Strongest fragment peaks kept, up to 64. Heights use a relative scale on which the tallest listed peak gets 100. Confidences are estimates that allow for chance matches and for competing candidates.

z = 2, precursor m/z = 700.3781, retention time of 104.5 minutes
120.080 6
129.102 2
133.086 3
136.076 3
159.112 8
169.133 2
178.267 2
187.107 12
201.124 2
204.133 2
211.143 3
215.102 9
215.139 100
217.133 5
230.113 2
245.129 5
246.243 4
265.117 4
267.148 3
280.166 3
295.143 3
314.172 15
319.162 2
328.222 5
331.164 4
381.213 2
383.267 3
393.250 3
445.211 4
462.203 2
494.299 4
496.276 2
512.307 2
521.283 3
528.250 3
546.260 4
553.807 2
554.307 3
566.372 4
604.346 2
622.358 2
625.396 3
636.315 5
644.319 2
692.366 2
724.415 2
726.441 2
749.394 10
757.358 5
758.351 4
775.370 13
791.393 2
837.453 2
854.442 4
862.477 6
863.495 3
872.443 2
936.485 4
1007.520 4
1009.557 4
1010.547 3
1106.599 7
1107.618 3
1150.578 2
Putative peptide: DVVMTQTPLSLPV
P(correct): 0.98
Mods: none | Precursor mass error: -0.9 ppm | Share of listed intensity explained: 55% | Bond coverage: 8 of 12 | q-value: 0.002 | Specificity: one end was not made by the enzyme
Marked peaks: 215.14 is y2, 314.17 is b3, 775.37 is b7, 187.11 is a2, 215.10 is b2, 757.36 is b7-H2O, 328.22 is y3, 546.26 is b5, 445.21 is b4, 331.16 is internal TQT, 758.35 is b7-NH3, 528.25 is b5-H2O, 625.40 is y6, 211.14 is internal PL, 462.20 is internal MTQT, 230.11 is internal TQ, 726.44 is y7, 201.12 is internal LS

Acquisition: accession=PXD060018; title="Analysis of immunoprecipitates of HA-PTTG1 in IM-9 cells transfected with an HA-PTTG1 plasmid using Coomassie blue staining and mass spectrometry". Sample source (organism): Homo sapiens. Sample conditions: strain: IM-9; material: cells; genotype: overexpression of HA-PTTG1; treatment: anti-HA immunoprecipitation (bait HA-PTTG1); extract: anti-HA agarose immunoprecipitate, SDS-PAGE gel bands. Protease for the digest: trypsin. Peptides were fragmented with HCD and the spectra were recorded on LTQ Orbitrap.